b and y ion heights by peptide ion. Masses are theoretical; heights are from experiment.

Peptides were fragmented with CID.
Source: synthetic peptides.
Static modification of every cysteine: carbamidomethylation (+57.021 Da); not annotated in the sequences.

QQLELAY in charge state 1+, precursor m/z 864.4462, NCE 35
257.124	1	b2+
366.202	1	y3+
370.208	4	b3+
495.245	2	y4+
499.251	11	b4+
608.329	7	y5+
612.335	32	b5+
683.372	100	b6+

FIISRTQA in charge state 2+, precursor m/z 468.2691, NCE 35
261.160	41	b2+
319.161	3	y3+
338.193	6	y6++
374.244	8	b3+
423.745	16	b7++
475.262	4	y4+
562.294	25	y5+
617.377	5	b5+
675.378	100	y6+
718.425	3	b6+

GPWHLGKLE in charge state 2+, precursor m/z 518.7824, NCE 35
148.060	2	y1+
155.081	2	b2+
261.145	19	y2+
296.156	1	b5++
341.161	9	b3+
348.706	7	y6++
389.239	20	y3+
441.745	21	y7++
445.256	100	b8++
446.261	35	y4+
478.220	19	b4+
490.272	26	y8++
559.345	27	y5+
591.304	39	b5+
648.325	8	b6+
696.404	37	y6+
776.420	23	b7+
882.483	7	y7+
889.504	10	b8+

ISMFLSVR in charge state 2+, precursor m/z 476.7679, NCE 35
175.119	6	y1+
201.123	29	b2+
274.187	8	y2+
332.164	7	b3+
361.219	40	y3+
376.710	42	y6++
420.226	3	y7++
474.303	2	y4+
592.316	17	b5+
621.372	63	y5+
679.348	2	b6+
752.412	100	y6+
778.417	2	b7+
839.444	32	y7+

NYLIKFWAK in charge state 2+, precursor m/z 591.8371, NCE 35
218.150	4	y2+
278.114	32	b2+
391.198	82	b3+
396.742	2	y6++
404.229	10	y3+
453.284	28	y7++
504.282	12	b4+
534.816	36	y8++
551.298	45	y4+
679.393	68	y5+
779.445	6	b6+
792.477	100	y6+
905.561	95	y7+
965.524	7	b7+
1036.562	13	b8+
1068.624	2	y8+